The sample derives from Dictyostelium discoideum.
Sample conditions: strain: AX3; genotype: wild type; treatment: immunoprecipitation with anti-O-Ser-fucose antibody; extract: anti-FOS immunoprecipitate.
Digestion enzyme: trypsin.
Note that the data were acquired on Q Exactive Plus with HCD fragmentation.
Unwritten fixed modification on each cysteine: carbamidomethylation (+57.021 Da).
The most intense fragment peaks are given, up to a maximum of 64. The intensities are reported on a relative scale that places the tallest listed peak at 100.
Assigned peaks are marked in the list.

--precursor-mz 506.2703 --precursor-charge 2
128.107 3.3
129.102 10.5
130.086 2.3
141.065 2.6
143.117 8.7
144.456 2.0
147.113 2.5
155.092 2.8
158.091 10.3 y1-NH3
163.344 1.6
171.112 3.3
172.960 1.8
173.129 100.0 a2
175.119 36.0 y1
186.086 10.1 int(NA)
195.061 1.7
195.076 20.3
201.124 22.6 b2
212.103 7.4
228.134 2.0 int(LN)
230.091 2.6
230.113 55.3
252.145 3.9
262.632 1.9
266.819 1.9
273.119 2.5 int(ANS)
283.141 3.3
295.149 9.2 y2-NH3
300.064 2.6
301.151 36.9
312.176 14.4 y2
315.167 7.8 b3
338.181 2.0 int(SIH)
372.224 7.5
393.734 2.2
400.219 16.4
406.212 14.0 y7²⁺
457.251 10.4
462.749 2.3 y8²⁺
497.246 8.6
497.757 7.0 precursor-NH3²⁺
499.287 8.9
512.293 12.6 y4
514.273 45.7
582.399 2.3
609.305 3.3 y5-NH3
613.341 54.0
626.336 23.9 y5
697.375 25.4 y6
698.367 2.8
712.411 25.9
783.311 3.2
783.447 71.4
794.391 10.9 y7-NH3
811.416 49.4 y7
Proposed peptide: SLNANSIHR
Estimated probability: 99%
Modifications: none | Chemical formula: C41H70N16O14 | Precursor mass error: +0.3 ppm | Matched intensity: 45% | Backbone bonds with an ion: 7 of 8 | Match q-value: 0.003 | Source protein: CBS domain-containing protein DDB_G0289609 (DDB_G0289609, Q54H97) | Location: 28-36 | Species: Dictyostelium discoideum | Precursor neutral mass: 1010.526 Da | Stretches of unproven order: S6-I7
Further peaks fit a co-eluting peptide: TQAVVGPNAR, 2+, precursor 506.78. Ions: 230.113 b2 | 301.151 b3 | 400.219 b4 | 457.251 y4 | 499.287 b5 | 514.273 y5 | 613.341 y6 | 712.411 y7 | 783.447 y8